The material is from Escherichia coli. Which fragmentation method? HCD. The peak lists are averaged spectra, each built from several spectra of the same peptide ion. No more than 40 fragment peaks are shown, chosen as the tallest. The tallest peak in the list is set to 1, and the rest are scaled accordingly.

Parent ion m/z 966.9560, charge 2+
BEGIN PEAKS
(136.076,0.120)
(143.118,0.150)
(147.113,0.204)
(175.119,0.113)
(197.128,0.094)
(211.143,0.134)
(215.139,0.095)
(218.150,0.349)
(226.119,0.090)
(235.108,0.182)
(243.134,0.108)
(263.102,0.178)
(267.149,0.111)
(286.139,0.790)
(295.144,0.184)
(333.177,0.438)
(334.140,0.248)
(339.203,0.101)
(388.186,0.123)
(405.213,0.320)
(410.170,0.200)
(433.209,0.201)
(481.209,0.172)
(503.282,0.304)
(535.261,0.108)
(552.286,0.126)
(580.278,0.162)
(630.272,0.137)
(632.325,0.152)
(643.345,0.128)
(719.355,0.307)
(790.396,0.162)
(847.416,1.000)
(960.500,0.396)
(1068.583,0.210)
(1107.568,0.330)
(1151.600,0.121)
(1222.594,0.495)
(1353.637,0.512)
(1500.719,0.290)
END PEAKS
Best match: VADFFMDFLGASEGLN(+0.98)AK (confidence 99%)
Elemental formula: C88H129N19O28S | Calculated monoisotopic mass: 1931.8975 Da | Explained intensity: 80% | Protein: Nucleoid-associated protein YejK (yejK, P33920) | Position in protein: 178-195 | Protein's organism: Escherichia coli
Labelled peaks:
BEGIN PEAKS
(136.076,0.120) <unassigned>
(143.118,0.150) <a2>
(147.113,0.204) <y1>
(175.119,0.113) <unassigned>
(197.128,0.094) <unassigned>
(211.143,0.134) <unassigned>
(215.139,0.095) <unassigned>
(218.150,0.349) <y2>
(226.119,0.090) <unassigned>
(235.108,0.182) <internal DF-28>
(243.134,0.108) <unassigned>
(263.102,0.178) <internal DF>
(267.149,0.111) <internal FF-28>
(286.139,0.790) <b3>
(295.144,0.184) <internal FF>
(333.177,0.438) <y3>
(334.140,0.248) <internal ADF>
(339.203,0.101) <unassigned>
(388.186,0.123) <unassigned>
(405.213,0.320) <a4>
(410.170,0.200) <internal DFF>
(433.209,0.201) <b4>
(481.209,0.172) <internal ADFF>
(503.282,0.304) <y5>
(535.261,0.108) <unassigned>
(552.286,0.126) <a5>
(580.278,0.162) <b5>
(630.272,0.137) <unassigned>
(632.325,0.152) <y6>
(643.345,0.128) <unassigned>
(719.355,0.307) <y7>
(790.396,0.162) <y8>
(847.416,1.000) <y9>
(960.500,0.396) <y10>
(1068.583,0.210) <unassigned>
(1107.568,0.330) <y11>
(1151.600,0.121) <unassigned>
(1222.594,0.495) <y12>
(1353.637,0.512) <y13>
(1500.719,0.290) <unassigned>
END PEAKS